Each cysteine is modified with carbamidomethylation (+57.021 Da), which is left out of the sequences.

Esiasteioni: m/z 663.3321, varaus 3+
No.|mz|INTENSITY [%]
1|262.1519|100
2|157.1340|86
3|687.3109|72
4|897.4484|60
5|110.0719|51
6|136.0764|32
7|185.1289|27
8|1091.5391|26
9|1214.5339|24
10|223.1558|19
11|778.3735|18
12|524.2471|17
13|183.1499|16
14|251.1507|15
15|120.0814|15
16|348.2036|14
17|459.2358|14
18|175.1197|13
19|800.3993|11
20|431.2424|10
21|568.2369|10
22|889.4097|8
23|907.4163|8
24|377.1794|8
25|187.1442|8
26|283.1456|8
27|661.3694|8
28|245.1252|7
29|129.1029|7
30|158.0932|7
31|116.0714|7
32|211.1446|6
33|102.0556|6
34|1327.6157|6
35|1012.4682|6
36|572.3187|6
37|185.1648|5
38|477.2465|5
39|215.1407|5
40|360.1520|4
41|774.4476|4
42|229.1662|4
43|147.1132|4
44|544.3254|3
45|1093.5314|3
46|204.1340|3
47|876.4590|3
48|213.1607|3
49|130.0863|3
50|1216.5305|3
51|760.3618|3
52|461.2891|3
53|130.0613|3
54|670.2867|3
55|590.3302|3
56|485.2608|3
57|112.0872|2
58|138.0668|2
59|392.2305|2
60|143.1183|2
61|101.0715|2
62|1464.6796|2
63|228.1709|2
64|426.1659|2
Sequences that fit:
- AIEPLHISDDPIYFDSR (prob. 99%)
Mods: none; Calculated mass: 1986.9687 Da; Error: +2.9 ppm; Matched intensity: 82%; Backbone bonds with an ion: 13 of 16; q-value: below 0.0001; Neutral mass: 1986.974 Da; Order taken from the database: A1-I2, E3-L5
Identified fragments: 262.1519 y2; 157.1340 a2; 687.3109 y5; 897.4484 y7; 110.0719 H immonium; 136.0764 Y immonium; 185.1289 b2; 1091.5391 b10; 1214.5339 y10; 223.1558 int(LH-CO); 524.2471 y4; 183.1499 int(PL-CO); 251.1507 int(LH); 120.0814 F immonium; 348.2036 int(PLH); 175.1197 y1; 800.3993 y6; 431.2424 b8^2; 377.1794 y3; 661.3694 b6; 245.1252 y2-NH3; 158.0932 y1-NH3; 211.1446 int(PL); 102.0556 E immonium; 1327.6157 y11; 1012.4682 y8; 477.2465 int(EPLH); 360.1520 y3-NH3; 774.4476 b7; 461.2891 int(PLHI); 670.2867 y5-NH3; 112.0872 R-NH3 immonium; 1464.6796 y12; 426.1659 int(YFD)

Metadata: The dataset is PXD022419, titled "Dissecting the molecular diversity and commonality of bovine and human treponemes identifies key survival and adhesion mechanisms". Sample conditions: material: cell pellet. Proteolysis: trypsin. Spectrometer: Q Exactive.